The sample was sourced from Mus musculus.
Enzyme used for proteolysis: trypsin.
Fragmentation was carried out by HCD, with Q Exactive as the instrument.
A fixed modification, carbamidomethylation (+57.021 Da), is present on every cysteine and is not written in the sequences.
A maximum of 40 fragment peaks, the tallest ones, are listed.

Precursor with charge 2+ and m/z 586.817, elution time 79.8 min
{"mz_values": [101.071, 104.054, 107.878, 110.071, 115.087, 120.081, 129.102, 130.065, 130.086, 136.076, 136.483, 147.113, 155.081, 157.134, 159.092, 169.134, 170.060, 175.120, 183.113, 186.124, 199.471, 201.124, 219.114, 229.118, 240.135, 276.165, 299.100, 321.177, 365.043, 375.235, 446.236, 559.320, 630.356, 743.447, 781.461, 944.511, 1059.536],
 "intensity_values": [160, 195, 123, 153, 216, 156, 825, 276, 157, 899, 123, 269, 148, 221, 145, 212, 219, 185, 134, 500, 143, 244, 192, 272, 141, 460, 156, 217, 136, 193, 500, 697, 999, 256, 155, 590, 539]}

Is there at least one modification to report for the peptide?
No reportable modification.

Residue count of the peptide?
It contains 12 residues.

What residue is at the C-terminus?
Arginine, symbol R.

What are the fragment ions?
630.356 [y6], 559.320 [y5], 944.511 [y10], 1059.536 [y11], 446.236 [y4], 229.118 [b2], 743.447 [y7], 201.124 [a2], 175.120 [y1]

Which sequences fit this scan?
1. LDGGSLAISSPR, 0.99